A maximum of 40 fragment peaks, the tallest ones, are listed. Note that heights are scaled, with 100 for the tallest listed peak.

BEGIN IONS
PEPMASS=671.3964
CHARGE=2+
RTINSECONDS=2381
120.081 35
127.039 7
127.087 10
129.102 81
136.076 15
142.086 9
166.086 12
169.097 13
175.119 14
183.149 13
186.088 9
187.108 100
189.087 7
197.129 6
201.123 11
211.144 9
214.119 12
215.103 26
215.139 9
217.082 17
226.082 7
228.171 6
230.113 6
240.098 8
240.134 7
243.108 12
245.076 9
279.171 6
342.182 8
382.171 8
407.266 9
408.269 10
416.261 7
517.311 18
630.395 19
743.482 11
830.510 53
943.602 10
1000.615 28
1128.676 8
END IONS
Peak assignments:
mz,ion
175.12,y1
416.26,y4
517.31,y5
630.40,y6
743.48,y7
830.51,y8
943.60,y9
1000.62,y10
1128.68,y11
214.12,b2
342.18,b3
382.17,b4-NH3
Proposed peptide: VNQGISLLTIGAR (0.99)
Calculated mass: 1340.7776 Da
Precursor error: +0.5 ppm
Matched intensity: 30%

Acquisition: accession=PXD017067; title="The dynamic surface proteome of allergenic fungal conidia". Experimental condition: organism: Alternaria alternata; material: resting conidia. Proteins were proteolysed with trypsin. Instrument = Q Exactive.